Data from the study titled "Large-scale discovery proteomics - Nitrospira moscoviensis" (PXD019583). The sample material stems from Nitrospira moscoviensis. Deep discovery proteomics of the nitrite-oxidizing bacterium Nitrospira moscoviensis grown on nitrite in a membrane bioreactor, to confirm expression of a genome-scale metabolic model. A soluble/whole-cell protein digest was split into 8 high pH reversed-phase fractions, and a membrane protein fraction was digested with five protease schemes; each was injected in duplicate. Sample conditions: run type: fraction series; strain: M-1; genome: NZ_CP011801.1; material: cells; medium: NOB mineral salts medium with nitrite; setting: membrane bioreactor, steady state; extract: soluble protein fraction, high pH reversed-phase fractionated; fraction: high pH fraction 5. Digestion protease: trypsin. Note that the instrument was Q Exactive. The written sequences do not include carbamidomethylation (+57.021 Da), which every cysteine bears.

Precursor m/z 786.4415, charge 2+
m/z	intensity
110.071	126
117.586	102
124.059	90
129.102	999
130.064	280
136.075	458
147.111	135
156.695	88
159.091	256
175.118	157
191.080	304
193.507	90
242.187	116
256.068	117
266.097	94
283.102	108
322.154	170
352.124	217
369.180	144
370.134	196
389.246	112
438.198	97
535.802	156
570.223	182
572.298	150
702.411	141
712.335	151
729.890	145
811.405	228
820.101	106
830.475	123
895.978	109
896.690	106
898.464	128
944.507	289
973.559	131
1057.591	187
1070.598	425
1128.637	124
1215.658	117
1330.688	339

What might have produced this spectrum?
IKDSAINQALETIR, probability 0.90

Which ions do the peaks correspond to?
175.118	y1
242.187	b2
389.246	y3
702.411	y6
729.890	y13++
830.475	y7
944.507	y8
1057.591	y9
1128.637	y10
1215.658	y11
1330.688	y12